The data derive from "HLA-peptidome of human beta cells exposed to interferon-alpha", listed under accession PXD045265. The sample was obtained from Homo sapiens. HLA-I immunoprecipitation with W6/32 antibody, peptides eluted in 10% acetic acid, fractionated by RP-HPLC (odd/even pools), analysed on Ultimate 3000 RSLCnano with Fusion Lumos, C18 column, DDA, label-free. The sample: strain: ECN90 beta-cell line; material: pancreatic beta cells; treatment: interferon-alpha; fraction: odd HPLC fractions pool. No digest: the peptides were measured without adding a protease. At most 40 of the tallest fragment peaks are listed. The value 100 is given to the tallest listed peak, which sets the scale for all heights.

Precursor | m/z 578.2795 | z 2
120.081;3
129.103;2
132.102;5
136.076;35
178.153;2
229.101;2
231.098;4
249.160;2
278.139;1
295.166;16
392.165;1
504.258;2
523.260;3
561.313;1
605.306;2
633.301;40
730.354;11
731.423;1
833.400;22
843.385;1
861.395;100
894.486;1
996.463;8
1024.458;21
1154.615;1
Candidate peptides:
1. REAFEPMYI [0.99]
Modifications: none; Molecular formula: C53H78N12O15S; Error: +1.2 ppm; Intensity explained: 95%; Backbone bonds with an ion: 5 of 8; Organism: Homo sapiens; Precursor neutral mass: 1154.544 Da; Residues whose order the peaks leave open: R1-F4
Peak labels:
* 861.40 = b7
* 633.30 = b5
* 136.08 = imm Y
* 833.40 = a7
* 1024.46 = b8
* 295.17 = y2
* 730.35 = b6
* 996.46 = a8
* 132.10 = y1
* 523.26 = y4
* 120.08 = imm F
* 504.26 = b4
* 229.10 = int(PM)
* 605.31 = a5
* 843.39 = b7-H2O
* 392.17 = int(PMY)